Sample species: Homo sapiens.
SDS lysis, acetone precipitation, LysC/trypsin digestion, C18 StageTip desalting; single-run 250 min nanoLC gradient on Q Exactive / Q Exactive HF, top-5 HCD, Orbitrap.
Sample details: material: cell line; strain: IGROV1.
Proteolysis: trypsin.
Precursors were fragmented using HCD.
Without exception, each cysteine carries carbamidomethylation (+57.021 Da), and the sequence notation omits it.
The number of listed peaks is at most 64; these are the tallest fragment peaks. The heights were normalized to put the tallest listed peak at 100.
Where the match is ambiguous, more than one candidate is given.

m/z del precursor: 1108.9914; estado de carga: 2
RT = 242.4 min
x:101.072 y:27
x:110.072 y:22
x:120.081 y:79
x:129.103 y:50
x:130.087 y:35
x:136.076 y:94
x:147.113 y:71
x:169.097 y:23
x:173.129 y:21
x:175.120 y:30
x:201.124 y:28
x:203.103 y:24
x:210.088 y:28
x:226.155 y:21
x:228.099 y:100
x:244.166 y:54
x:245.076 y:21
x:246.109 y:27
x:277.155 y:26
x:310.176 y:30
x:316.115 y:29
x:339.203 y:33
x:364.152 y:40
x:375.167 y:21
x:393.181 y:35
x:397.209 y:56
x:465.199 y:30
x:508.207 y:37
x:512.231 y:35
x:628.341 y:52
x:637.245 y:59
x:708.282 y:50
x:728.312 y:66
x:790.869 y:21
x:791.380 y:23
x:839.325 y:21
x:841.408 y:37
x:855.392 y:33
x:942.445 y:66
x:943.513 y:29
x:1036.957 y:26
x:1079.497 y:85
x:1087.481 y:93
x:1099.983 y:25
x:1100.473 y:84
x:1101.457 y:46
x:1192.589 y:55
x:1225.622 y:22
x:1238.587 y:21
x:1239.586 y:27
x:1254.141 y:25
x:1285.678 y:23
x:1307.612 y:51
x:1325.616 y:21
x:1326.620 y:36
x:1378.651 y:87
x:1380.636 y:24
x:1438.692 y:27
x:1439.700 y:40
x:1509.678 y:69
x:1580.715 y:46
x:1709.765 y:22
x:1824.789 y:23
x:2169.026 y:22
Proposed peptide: [+43.0058]-TTFDEAMADLHTLSEDSYK, firm, 99%
Modifications: carbamylation on the N-terminus; Calculated monoisotopic mass: 2215.9579 Da; Bonds covered: 17 of 18; Source protein: 14-3-3 protein sigma (SFN, P31947); Residues: 196-214; Neutral mass: 2215.968 Da
Peak assignments: {"y1+": 147.113, "y2+": 310.176, "y3+": 397.209, "y4+": 512.231, "y6+": 728.312, "y7+": 841.408, "y8+": 942.445, "y9+": 1079.497, "y10+": 1192.589, "y11+": 1307.612, "y12+": 1378.651, "y13+": 1509.678, "y14+": 1580.715, "y14++": 790.869, "y15+": 1709.765, "y15++": 855.392, "y16+": 1824.789, "y18++": 1036.957, "b2+": 246.109, "b3+": 393.181, "b4+": 508.207, "b5+": 637.245, "b6+": 708.282, "b7+": 839.325, "y1-H2O+": 129.103, "y1-NH3+": 130.087, "b2-H2O+": 228.099, "b3-H2O+": 375.167, "precursor-H2O++": 1099.983, "precursor-NH3++": 1100.473, "internal LS-CO": 173.129, "internal LS": 201.124, "internal DE": 245.076, "internal DEA": 316.115, "internal TFD": 364.152, "imm(H)": 110.072, "imm(F)": 120.081, "imm(Y)": 136.076}